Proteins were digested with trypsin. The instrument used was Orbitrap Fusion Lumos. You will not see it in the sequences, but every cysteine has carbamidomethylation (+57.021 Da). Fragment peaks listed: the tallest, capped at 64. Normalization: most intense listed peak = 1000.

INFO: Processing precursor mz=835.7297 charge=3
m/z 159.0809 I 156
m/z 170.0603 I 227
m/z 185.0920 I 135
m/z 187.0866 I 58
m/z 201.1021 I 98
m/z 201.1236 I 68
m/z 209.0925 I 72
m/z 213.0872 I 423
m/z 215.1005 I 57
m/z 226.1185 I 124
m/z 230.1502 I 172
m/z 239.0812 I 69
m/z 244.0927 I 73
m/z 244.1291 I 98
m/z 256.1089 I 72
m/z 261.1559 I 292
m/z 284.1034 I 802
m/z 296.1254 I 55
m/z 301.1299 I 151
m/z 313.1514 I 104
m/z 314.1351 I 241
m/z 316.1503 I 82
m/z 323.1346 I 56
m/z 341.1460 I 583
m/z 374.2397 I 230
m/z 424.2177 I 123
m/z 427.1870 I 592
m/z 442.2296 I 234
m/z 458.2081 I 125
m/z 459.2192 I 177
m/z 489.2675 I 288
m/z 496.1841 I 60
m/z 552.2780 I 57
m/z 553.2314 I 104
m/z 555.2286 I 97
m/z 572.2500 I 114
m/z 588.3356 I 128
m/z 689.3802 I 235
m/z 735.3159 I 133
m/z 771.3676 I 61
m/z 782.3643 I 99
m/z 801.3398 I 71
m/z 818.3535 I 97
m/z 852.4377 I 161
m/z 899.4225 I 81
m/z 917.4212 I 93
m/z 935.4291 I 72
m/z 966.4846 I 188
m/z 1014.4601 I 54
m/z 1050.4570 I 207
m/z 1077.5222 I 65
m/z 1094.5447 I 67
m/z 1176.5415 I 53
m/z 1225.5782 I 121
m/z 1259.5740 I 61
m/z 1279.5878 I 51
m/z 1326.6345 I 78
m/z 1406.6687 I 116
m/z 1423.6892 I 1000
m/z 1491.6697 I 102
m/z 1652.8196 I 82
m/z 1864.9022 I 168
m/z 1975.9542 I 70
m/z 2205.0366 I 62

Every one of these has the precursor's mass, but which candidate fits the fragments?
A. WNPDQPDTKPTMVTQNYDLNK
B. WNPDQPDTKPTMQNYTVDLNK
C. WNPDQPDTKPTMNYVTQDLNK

Choice B (WNPDQPDTKPTMQNYTVDLNK). Matched b and y ions by option: 11 for A, 15 for B and 11 for C.

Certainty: almost certain
Peak labels: 1423.69: y(12), 284.10: b(2)-17, 341.15: int(PDQ), 213.09: int(PD), 261.16: y(2), 489.27: y(4), 314.14: int(PDT), 689.38: y(6), 442.23: int(PDTK), 374.24: y(3), 966.48: y(8), 230.15: int(TK), 1864.90: y(16), 852.44: y(7), 301.13: b(2), 185.09: int(PD-28), 735.32: int(PTMQNY), 588.34: y(5), 458.21: int(PTMQ), 226.12: int(QP), 1225.58: y(10), 1406.67: y(12)-17, 572.25: int(PTMQN), 244.13: y(2)-17, 818.35: b(14)-18^2, 316.15: int(TVD), 1652.82: y(14), 1326.63: y(11), 244.09: int(DQ), 1975.95: y(17)-17, 201.12: int(TV), 1094.54: y(9), 1077.52: y(9)-17, 2205.04: y(19), 496.18: b(4)-17, 215.10: int(VD), 296.13: int(PDT-18)